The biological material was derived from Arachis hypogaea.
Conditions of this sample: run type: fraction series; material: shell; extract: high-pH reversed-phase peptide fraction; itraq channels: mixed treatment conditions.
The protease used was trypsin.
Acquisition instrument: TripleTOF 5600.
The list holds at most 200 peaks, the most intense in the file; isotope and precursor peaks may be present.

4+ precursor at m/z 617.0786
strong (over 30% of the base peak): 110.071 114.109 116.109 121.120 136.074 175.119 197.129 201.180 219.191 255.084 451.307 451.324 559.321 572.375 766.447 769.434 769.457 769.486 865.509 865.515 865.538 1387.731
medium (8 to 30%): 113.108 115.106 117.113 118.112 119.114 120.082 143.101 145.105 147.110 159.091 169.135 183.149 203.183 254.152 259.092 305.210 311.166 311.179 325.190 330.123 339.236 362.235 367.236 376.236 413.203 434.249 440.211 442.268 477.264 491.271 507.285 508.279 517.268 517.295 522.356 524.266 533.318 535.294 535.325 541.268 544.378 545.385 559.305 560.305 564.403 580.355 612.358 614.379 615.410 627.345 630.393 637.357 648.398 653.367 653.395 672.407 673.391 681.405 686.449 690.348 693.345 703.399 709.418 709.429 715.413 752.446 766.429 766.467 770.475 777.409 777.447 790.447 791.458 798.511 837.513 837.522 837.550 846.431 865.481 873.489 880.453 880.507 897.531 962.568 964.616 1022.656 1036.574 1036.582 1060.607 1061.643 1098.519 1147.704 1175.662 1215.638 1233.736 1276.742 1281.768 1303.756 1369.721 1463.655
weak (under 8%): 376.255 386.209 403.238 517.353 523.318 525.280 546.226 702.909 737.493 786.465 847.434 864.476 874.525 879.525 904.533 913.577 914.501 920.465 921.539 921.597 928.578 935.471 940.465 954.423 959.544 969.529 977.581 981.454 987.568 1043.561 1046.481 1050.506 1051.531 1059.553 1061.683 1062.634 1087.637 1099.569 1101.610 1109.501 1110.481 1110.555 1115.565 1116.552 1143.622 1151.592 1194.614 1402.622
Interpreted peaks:
110.071,Imm-H
113.108,reporter
114.109,reporter
115.106,reporter
116.109,reporter
117.113,reporter
118.112,reporter
119.114,reporter
121.120,reporter
136.074,Imm-Y
175.119,y1
254.152,int(GVP)
362.235,b1
367.236,int(PLGV)
386.209,y3-NH3
403.238,y3
440.211,int(PVNE)
544.378,a3
559.321,y5
572.375,b3
672.407,y6
703.399,b11^2
709.429,b4
766.447,b5
769.457,y7
837.522,a6
865.515,b6
880.507,y8-NH3
897.531,y8
962.568,b7
1043.561,y9-NH3
1061.643,b8
1143.622,y10-H2O
1175.662,b9
Suggested sequence: (itraq8)-GPLHGVPVNETYQPLGVIDR 0.99
Modified residues: an iTRAQ 8-plex tag on the N-terminus | Order taken from the database: P2-L3, E10-T11, G16-V17, I18-D19